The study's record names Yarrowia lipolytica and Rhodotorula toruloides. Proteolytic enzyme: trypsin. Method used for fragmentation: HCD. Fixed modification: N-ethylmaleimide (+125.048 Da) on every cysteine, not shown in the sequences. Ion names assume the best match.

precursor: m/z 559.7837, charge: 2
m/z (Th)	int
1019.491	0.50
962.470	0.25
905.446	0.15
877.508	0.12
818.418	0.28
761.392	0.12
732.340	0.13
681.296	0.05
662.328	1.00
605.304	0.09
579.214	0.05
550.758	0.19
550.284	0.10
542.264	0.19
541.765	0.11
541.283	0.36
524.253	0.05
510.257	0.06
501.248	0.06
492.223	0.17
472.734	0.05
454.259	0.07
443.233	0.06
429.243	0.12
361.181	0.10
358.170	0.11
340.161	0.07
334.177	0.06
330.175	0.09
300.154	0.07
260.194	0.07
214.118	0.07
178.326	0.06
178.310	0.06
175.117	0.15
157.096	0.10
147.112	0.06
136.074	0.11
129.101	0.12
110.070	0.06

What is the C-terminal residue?
Arginine, written R.

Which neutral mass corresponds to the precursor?
1117.553 Da = 2 × (m/z − 1.00728).

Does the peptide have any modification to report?
No reportable modification.

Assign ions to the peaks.
| m/z | ion |
|---|---|
| 175.117 | y1+ |
| 361.181 | y3+ |
| 492.223 | y4+ |
| 605.304 | y5+ |
| 662.328 | y6+ |
| 761.392 | y7+ |
| 818.418 | y8+ |
| 905.446 | y9+ |
| 962.470 | y10+ |
| 1019.491 | y11+ |
| 157.096 | b2+ |
| 214.118 | b3+ |
| 358.170 | b5+ |
| 472.734 | y10-H2O++ |
| 501.248 | y11-H2O++ |
| 340.161 | b5-H2O+ |
| 129.101 | a2+ |
| 330.175 | a5+ |

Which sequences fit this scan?
VGGSGVGLMGER
P(correct): 0.99

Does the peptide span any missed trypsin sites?
No, none.

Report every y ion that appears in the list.
y1, y3, y4, y5, y6, y7, y8, y9, y10 and y11.

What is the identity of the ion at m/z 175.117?
Ion: y1+. m/z: 175.117. Corresponds to the last residue (R), charge 1+.

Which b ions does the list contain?
b2, b3 and b5.